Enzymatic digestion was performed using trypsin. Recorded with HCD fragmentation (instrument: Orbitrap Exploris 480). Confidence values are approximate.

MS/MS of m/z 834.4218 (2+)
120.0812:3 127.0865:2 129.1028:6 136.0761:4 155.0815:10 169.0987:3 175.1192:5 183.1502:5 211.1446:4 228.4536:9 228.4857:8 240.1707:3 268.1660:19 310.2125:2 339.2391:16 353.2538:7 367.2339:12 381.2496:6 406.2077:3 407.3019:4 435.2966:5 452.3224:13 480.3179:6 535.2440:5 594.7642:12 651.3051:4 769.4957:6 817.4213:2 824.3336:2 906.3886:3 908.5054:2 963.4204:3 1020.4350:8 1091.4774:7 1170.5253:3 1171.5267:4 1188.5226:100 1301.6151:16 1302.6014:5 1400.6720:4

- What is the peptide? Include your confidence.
  GPLVLPAGGGAQDESGSR
How sure: 99%
Not ruled out: -

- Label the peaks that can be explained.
  y1 at 175.1192; y4 at 406.2077; y5 at 535.2440; y9 at 906.3886; y10 at 963.4204; y11 at 1020.4350; y12 at 1091.4774; y13 at 1188.5226; y13 2+ at 594.7642; y14 at 1301.6151; y14 2+ at 651.3051; y15 at 1400.6720; b2 at 155.0815; b3 at 268.1660; b4 at 367.2339; b5 at 480.3179; y13-H2O at 1170.5253; a2 at 127.0865; a3 at 240.1707; a4 at 339.2391; a5 at 452.3224; PA internal at 169.0987; PL-CO internal at 183.1502; PL internal at 211.1446; PLV internal at 310.2125; VLPA internal at 381.2496; y13-H2O isotope at 1171.5267

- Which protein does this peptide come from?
  PWWP domain-containing DNA repair factor 3A (PWWP3A, Q2TAK8), residues 188 to 205.

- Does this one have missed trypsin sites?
  No, none.